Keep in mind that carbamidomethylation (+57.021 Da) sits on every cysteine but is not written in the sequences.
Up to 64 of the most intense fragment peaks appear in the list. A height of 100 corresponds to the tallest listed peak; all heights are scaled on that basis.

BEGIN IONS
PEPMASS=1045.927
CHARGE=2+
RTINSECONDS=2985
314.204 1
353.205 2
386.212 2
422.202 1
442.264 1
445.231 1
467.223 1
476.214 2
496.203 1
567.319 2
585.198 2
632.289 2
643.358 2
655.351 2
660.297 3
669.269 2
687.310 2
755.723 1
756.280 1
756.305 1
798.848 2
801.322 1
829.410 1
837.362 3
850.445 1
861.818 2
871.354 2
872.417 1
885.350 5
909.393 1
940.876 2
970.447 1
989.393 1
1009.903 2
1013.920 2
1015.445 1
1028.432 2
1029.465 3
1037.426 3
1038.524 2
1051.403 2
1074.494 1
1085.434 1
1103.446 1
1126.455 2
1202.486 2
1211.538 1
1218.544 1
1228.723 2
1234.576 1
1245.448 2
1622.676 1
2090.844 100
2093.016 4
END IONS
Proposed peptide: LSLGDVCTCAEESCSM[+15.9949]QK [0.90]
Molecular formula: C80H135N23O34S4 | Share of listed intensity explained: 62% | Bond coverage: 8 of 17 | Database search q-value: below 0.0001 | Precursor neutral mass: 2089.839 Da | Order taken from the database: S2-L3, G4-T8, A10-E11, C14-S15, M16-K18
Fragment annotation: 422.202: y3; 669.269: y5; 756.305: y6; 885.350: y7; 1085.434: y9; 1245.448: y10; 989.393: y17++; 314.204: b3; 567.319: b6-H2O; 1037.426: prec-NH3++; 2090.844: prec

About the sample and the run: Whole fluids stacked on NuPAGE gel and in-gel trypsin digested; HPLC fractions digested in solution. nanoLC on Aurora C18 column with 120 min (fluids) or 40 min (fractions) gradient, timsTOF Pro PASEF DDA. Proteins were proteolysed with trypsin. Analysis was carried out on timsTOF Pro.